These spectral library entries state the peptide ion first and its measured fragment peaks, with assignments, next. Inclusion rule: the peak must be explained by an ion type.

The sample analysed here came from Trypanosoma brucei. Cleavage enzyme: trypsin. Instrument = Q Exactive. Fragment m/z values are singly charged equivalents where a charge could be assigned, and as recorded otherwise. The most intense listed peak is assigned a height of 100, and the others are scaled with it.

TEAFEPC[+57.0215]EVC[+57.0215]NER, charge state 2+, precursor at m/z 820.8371
102.056 1 imm E
120.081 11 imm F
175.119 7 y1
191.118 7 internal-AF-CO
201.088 2 internal-EA
203.103 9 a2
213.088 3 b2-H2O
219.113 8 internal-AF
231.098 27 b2
249.125 1 internal-FE-CO
277.119 5 internal-FE
284.125 5 b3-H2O
302.135 31 b3
348.159 3 internal-EAF
387.136 1 internal-EPC[+57.0215]
418.204 1 y3
421.209 5 a4
431.191 3 b4-H2O
449.206 3 b4
532.214 13 y8 2+
677.302 6 y5
806.348 5 y6
966.380 6 y7
1063.432 100 b9
1174.466 2 y9-H2O
1192.480 12 y9
1339.545 5 y10
1410.583 3 y11
Certainty: 99%

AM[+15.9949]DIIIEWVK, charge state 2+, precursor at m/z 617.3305
102.056 52 imm E
129.103 61 y1-H2O
130.087 24 y1-NH3
147.113 43 y1
155.082 40 b2-CH4SO
159.092 33 imm W
219.081 51 b2
246.182 23 y2
270.108 20 b3-CH4SO
334.107 100 b3
342.201 32 internal-DII
356.220 22 internal-IIE
429.215 23 internal-IEW
432.261 57 y3
561.304 46 y4
674.388 66 y5
787.473 84 y6
900.554 26 y7
1015.584 82 y8
Certainty: 99%

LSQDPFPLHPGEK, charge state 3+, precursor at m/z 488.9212
101.072 11 imm Q
102.056 15 imm E
110.072 31 imm H
120.081 100 imm F
129.103 52 y1-H2O
130.087 23 y1-NH3
147.113 33 y1
173.129 78 a2
183.113 9 b2-H2O
201.123 29 b2
430.229 42 y4
567.285 8 y5
777.426 66 y7
Certainty: 99%

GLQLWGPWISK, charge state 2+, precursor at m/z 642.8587
101.072 82 imm Q
129.102 54 y1-H2O
130.087 10 y1-NH3
143.118 73 a2
147.113 45 y1
159.091 48 imm W
171.113 54 b2
234.144 24 y2
299.173 67 b3
341.160 27 internal-WGP
630.360 38 y5
687.384 100 y6
873.463 78 y7
986.540 25 y8
Certainty: 99%

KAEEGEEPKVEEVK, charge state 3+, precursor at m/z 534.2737
101.108 4 a1
102.055 19 imm E
129.102 100 y1-H2O
130.086 28 y1-NH3
147.113 42 y1
173.093 6 internal-AE-CO
183.113 6 b2-NH3
187.072 10 internal-EG
200.140 4 b2
201.087 13 internal-AE
226.155 14 internal-PK
228.171 4 y2-H2O
229.118 4 internal-VE
241.082 5 internal-EE-H2O
246.181 42 y2
259.092 4 internal-EE
298.104 5 internal-EEG-H2O
316.114 4 internal-EEG
357.211 5 y3-H2O
358.163 7 internal-VEE
504.266 9 y4
583.310 16 internal-PKVEE
603.335 21 y5
627.261 4 b6-NH3
644.291 11 b6
682.378 10 internal-PKVEEV
731.429 6 y6
745.335 4 a7
756.307 11 b7-NH3
773.329 29 b7
828.482 71 y7
939.516 9 y8-H2O
957.515 4 y8
1143.584 13 y10
1272.637 13 y11
1327.635 5 a12
1355.631 11 b12
1383.659 10 y12-H2O
1401.671 17 y12
1472.711 43 y13
1600.802 63 parent
Certainty: 99%